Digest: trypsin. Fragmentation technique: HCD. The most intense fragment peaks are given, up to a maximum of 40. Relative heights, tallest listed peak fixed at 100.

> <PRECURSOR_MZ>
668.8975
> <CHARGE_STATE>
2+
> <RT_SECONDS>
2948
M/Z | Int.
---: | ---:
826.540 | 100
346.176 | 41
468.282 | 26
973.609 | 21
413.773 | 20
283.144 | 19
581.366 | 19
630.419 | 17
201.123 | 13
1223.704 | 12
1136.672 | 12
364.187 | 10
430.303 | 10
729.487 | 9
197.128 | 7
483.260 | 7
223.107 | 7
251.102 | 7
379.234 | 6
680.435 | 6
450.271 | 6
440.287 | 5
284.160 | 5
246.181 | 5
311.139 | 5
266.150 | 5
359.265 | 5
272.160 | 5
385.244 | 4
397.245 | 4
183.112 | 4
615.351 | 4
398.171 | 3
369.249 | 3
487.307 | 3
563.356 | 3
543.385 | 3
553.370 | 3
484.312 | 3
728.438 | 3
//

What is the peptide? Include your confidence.
ISYFPVSIAIVK
Probability: 0.99
Could also be: none

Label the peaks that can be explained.
y2 = 246.181, y3 = 359.265, y4 = 430.303, y5 = 543.385, y6 = 630.419, y7 = 729.487, y8 = 826.540, y8++ = 413.773, y9 = 973.609, y9++ = 487.307, y10 = 1136.672, y11 = 1223.704, b2 = 201.123, b3 = 364.187, b2-H2O = 183.112, b3-H2O = 346.176, internal-PV = 197.128, internal-SY-CO = 223.107, internal-SY = 251.102, internal-PVS-H2O = 266.150, internal-SIA = 272.160, internal-YF-CO = 283.144, internal-PVS = 284.160, internal-YF = 311.139, internal-SIAI = 385.244, internal-PVSI = 397.245, internal-SYF = 398.171, internal-PVSIA = 468.282, internal-PVSIAI = 581.366